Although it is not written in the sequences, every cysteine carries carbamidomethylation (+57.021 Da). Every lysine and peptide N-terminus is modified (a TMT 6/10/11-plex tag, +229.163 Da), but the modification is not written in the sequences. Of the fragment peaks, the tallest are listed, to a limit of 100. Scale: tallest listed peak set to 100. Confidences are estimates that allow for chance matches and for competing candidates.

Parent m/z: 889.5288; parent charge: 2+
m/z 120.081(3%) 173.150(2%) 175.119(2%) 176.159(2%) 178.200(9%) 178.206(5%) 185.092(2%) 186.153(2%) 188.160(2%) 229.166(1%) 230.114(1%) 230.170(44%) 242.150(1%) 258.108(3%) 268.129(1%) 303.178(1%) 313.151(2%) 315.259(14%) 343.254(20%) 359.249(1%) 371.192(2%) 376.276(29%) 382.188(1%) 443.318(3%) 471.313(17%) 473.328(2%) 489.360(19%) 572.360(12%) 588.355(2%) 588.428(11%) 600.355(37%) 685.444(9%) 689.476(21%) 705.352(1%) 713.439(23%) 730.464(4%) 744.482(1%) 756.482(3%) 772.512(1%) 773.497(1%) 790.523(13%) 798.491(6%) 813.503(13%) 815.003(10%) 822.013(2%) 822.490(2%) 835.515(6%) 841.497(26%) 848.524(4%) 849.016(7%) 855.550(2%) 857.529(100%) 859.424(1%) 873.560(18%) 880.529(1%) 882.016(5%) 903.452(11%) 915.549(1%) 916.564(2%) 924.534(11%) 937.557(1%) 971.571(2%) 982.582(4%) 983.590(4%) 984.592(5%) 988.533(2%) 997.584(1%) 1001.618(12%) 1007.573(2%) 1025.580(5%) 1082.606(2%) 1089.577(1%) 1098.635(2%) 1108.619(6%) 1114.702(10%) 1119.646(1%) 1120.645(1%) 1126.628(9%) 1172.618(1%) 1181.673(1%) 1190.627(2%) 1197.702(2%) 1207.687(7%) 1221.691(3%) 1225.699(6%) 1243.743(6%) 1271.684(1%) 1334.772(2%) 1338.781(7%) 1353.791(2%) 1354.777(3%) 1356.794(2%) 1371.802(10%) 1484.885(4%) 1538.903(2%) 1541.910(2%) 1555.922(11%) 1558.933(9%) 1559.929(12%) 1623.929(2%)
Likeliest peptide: IQELQM[+15.9949]TTVLK (99%)
Mods: oxidation on M6
Molecular formula: C73[13C]8H142N16[15N]2O23S
Theoretical neutral mass: 1777.0425 Da
Error: +0.3 ppm
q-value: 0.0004
From protein: Threonine synthase-like 2 (Thnsl2, Q80W22)
Position in protein: 173-183
Species: Mus musculus
Annotated peaks: y1 = 376.276; y2 = 489.360; y3 = 588.428; y4 = 689.476; y5 = 790.523; y6 = 937.557; b1 = 343.254; b2 = 471.313; b3 = 600.355; b4 = 713.439; b5 = 841.497; b6 = 988.533; b7 = 1089.577; b8 = 1190.627; y1-NH3 = 359.249; y5-H2O = 772.512; y5-NH3 = 773.497; y6-CH4SO = 873.560; y7-CH4SO = 1001.618; y8-CH4SO = 1114.702; y9-CH4SO = 1243.743; y10-CH4SO = 1371.802; b6-CH4SO = 924.534; b7-CH4SO = 1025.580; b8-CH4SO = 1126.628; b8-H2O = 1172.618; b9-CH4SO = 1225.699; b9-H2O = 1271.684; b10-CH4SO = 1338.781; a1 = 315.259; a2 = 443.318; a3 = 572.360; a4 = 685.444; a5 = 813.503; precursor-CH4SO++ = 857.529; precursor-H2O++ = 880.529; internal QEL = 371.192; tag ion = 230.170

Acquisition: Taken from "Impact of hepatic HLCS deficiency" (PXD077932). Species sampled: Mus musculus. Experimental condition: run type: fraction series; material: liver; genotype: Hlcs floxed; time: 24 h fasted; tmt mix: eGFP-injected control and iCre-injected Hlcs liver knockout; fraction: 9. Digested with trypsin. Precursors were fragmented using HCD; instrument: Orbitrap Fusion Lumos.